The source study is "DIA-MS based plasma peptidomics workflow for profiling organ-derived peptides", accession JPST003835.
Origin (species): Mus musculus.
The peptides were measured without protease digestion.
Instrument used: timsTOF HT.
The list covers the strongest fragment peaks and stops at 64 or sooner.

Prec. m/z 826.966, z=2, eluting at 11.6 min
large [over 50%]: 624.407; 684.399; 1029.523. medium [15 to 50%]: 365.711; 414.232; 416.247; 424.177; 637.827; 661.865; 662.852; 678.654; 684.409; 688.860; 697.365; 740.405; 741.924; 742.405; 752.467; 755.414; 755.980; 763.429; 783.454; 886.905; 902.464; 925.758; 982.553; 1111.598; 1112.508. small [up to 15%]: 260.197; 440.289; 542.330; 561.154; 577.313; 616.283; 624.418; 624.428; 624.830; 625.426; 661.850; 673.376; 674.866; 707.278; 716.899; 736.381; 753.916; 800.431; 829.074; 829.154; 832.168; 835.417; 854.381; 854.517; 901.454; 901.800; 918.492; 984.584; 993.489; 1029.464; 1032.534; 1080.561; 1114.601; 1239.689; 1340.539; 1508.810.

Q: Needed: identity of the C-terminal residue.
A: Lysine, K.

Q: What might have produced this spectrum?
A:
- VADKKEETQPPVALK	0.99

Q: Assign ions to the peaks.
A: y2 at 260.197, b4 at 414.232, b5 at 542.330, y6 at 624.407, b12++ at 661.850, y12++ at 684.399, b13-NH3++ at 688.860, b13++ at 697.365, y13++ at 741.924, y7 at 752.467, b14++ at 753.916, b8 at 901.454, y9 at 982.553, b9 at 1029.523, y10 at 1111.598, y11 at 1239.689